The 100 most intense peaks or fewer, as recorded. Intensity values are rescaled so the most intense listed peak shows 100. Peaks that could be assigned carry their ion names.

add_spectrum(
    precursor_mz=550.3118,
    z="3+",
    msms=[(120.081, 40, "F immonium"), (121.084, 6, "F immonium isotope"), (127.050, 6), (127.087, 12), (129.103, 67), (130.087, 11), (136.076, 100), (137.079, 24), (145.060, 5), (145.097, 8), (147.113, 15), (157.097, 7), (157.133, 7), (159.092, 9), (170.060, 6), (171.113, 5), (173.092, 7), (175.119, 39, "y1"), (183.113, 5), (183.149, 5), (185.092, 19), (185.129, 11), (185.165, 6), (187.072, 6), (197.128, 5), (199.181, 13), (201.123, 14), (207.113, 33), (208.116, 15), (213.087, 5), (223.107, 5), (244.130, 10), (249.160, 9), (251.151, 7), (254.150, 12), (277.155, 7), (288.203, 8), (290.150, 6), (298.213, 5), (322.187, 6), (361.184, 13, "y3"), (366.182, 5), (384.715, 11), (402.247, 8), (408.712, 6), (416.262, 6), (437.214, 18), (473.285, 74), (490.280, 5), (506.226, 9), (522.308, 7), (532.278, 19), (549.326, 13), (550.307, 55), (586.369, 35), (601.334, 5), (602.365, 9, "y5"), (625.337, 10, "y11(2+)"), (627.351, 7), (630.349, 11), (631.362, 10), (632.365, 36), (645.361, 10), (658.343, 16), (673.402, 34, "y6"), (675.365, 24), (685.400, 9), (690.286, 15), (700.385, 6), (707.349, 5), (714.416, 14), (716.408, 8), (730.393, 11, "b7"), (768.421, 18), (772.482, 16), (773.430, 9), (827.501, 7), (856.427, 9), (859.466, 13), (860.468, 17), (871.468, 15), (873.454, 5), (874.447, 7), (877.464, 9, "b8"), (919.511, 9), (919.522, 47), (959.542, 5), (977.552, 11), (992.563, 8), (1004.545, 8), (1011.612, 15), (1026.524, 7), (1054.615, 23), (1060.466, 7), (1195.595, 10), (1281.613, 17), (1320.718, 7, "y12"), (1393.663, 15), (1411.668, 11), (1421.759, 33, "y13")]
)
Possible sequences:
1. KVTAGC[Carbamidomethyl]LFVALKGER (confidence 0.99)
Error: +0.3 ppm
Matched intensity: 14%
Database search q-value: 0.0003
Protein's organism: Enterobacter cloacae

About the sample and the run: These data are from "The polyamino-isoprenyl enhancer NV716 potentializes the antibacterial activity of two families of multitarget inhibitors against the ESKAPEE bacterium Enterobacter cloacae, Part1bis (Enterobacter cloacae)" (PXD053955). The sample was prepared from Enterobacter cloacae. Sample details: strain: ATCC 23355; material: cell lysate; extract: streptavidin enrichment of click-labelled proteins. Enzymatic digestion was performed using trypsin. Data were collected on Q Exactive Plus. Multiply charged fragments may be listed at their singly charged m/z, since the data were charge-deconvoluted.